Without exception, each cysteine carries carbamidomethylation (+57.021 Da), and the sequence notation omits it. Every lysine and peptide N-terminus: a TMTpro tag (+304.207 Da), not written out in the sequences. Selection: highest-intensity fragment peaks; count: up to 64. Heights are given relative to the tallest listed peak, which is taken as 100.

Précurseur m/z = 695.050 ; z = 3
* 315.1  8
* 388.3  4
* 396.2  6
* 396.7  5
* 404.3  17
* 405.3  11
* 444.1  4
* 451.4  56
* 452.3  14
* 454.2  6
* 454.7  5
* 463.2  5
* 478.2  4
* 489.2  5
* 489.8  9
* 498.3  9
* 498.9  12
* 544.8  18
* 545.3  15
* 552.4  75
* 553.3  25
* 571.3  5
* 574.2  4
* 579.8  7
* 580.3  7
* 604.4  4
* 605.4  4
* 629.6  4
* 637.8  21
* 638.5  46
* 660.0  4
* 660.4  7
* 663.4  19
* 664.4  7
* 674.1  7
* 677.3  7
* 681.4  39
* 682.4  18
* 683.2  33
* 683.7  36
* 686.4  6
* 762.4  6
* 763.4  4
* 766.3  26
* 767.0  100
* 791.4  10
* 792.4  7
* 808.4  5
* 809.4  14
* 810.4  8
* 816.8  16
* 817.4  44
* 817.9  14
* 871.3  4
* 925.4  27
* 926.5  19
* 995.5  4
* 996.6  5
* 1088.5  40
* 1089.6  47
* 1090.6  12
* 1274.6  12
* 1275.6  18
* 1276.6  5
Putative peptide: VSLGTYYWQETK
Conf.: 99%
Close rivals: none
Modified residues: only the fixed ones
Molecular formula: C85[13C]14H149N17[15N]4O27
Monoisotopic mass: 2082.1283 Da
Share of listed intensity explained: 52%
Backbone bonds with an ion: 9 of 11
Taxon: Streptomyces formicae
Neutral mass: 2082.128 Da
Order not shown by the fragments: S2-L3, G4-T5
Ions assigned: 451.4 (y1); 552.4 (y2); 681.4 (y3); 809.4 (y4); 995.5 (y5); 498.3 (y5^2); 579.8 (y6^2); 404.3 (b1); 604.4 (b3); 762.4 (b5); 925.4 (b6); 1088.5 (b7); 544.8 (b7^2); 1274.6 (b8); 637.8 (b8^2); 766.3 (b10^2); 817.4 (b11^2); 663.4 (y3-H2O); 791.4 (y4-H2O); 454.2 (b6-H2O^2); 452.3 (y1 13C); 553.3 (y2 13C); 682.4 (y3 13C); 810.4 (y4 13C); 926.5 (b6 13C)

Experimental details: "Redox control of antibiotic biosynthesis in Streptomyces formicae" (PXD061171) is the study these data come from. Source organism: Streptomyces formicae. Recorded for this sample: material: whole-cell biomass; medium: SFM agar; time: 5 days growth. Enzyme used for proteolysis: trypsin. MS2 spectra: CID, acquired on Orbitrap Eclipse. Fragment tolerance: 0.5 m/z.